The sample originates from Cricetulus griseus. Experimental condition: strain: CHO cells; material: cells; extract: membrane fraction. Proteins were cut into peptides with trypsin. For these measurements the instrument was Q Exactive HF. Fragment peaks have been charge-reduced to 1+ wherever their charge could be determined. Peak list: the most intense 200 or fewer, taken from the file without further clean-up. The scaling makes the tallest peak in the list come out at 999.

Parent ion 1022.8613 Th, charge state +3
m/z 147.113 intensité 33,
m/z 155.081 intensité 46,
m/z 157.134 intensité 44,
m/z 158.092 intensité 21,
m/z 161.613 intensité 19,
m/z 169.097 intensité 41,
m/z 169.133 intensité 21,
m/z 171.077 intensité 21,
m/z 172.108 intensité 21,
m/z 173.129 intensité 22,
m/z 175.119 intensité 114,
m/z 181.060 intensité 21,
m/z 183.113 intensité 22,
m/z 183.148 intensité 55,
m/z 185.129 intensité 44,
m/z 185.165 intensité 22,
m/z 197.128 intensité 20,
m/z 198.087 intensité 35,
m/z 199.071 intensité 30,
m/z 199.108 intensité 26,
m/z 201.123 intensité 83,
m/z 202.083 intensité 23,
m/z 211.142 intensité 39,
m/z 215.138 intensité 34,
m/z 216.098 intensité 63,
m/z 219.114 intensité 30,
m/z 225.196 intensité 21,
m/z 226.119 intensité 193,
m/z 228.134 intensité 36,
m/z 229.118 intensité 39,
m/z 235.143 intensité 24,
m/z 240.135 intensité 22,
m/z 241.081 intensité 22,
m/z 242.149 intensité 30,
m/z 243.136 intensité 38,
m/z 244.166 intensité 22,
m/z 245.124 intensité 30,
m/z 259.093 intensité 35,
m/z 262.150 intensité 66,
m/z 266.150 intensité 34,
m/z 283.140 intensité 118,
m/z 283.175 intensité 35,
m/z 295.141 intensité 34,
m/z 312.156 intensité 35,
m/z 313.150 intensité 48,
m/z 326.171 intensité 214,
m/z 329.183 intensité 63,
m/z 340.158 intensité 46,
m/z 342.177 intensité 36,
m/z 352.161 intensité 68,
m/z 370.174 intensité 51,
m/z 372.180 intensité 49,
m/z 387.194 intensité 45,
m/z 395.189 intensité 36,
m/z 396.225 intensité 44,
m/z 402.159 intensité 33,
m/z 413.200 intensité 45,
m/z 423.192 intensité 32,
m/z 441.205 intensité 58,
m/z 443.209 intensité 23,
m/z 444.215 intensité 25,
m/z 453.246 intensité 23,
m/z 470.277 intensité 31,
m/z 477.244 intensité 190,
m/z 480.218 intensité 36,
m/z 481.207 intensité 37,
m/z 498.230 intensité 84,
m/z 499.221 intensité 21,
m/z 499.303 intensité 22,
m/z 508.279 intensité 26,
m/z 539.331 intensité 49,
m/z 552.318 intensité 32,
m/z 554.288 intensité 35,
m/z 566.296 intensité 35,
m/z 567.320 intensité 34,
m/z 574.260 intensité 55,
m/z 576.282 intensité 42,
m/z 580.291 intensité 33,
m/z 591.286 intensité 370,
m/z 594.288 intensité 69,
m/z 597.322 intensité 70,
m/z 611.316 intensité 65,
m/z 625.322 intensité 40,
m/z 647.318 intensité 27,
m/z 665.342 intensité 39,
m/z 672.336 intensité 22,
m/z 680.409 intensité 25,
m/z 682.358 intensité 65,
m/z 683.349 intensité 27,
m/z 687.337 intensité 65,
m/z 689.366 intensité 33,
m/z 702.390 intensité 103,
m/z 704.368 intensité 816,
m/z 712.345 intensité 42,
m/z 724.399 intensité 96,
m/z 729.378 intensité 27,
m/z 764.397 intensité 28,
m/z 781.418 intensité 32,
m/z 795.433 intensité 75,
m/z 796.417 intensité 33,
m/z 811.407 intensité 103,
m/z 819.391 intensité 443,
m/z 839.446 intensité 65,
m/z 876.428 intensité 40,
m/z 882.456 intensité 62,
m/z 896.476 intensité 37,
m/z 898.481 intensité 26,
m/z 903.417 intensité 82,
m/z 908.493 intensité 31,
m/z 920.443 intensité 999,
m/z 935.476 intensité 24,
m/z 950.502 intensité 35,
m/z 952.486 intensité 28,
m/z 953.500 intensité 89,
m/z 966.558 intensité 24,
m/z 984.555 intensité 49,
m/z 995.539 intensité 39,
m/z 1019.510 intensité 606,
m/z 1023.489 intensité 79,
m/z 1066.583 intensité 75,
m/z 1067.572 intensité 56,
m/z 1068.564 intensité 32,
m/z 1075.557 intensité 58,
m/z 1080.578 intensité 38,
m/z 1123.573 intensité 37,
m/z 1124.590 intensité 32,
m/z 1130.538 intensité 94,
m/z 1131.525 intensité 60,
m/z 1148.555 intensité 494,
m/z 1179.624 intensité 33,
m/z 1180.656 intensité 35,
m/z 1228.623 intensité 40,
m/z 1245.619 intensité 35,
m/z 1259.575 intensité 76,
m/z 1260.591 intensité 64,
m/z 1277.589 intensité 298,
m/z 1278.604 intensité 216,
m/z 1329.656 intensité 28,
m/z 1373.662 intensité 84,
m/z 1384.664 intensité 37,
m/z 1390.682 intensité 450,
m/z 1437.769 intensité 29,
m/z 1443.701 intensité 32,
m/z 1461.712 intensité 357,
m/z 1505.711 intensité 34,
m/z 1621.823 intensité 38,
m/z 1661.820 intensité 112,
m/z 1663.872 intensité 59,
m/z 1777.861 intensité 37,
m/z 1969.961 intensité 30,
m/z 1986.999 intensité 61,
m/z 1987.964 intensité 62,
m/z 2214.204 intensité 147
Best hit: GPQSQILGGNKPLDSLALEEVTDLNSQSR
Est. probability: 99%
Elemental formula: C129H216N38O48 | Backbone bonds with an ion: 22 of 28 | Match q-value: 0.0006 | Measured neutral mass: 3065.562 Da | Stretches of unproven order: G1-P2, G9-N10, P12-D14, S15-L16, S26-Q27
Marked peaks: y(1) (175.119) | y(2) (262.150) | y(4) (477.244) | y(5) (591.286) | y(6) (704.368) | y(7) (819.391) | y(8) (920.443) | y(9) (1019.510) | y(10) (1148.555) | y(11) (1277.589) | y(12) (1390.682) | y(13) (1461.712) | y(15) (1661.820) | y(18) (1986.999) | y(23)^2+ (1228.623) | b(2) (155.081) | b(3) (283.140) | b(4) (370.174) | b(5) (498.230) | b(6) (611.316) | b(7) (724.399) | b(8) (781.418) | b(10) (952.486) | b(11) (1080.578) | b(22)^2+ (1124.590) | y(1)-NH3 (158.092) | y(2)-NH3 (245.124) | y(5)-NH3 (574.260) | y(6)-NH3 (687.337) | y(8)-NH3 (903.417) | y(10)-H2O (1130.538) | y(10)-NH3 (1131.525) | y(11)-H2O (1259.575) | y(12)-NH3 (1373.662) | y(13)-H2O (1443.701) | y(18)-NH3 (1969.961) | b(4)-H2O (352.161) | b(5)-H2O (480.218) | b(5)-NH3 (481.207) | b(6)-NH3 (594.288) | b(8)-NH3 (764.397) | a(4) (342.177) | internal LA-CO (157.134) | internal SL-CO (173.129) | internal SL-H2O (183.113) | internal PL-CO (183.148) | internal LA (185.129) | internal QS-H2O (198.087) | internal SL (201.123) | internal NS (202.083) | internal PL (211.142) | internal QS (216.098) | internal PQ (226.119) | internal LN (228.134) | internal LD (229.118) | internal EE-H2O (241.081) | internal QI (242.149) | internal EE (259.093) | internal PQS-H2O (295.141) | internal PQS (313.150) | internal PLD (326.171) | internal SQI (329.183) | internal PLDS (413.200) | internal PQSQ (441.205) | internal PLDSLA (597.322)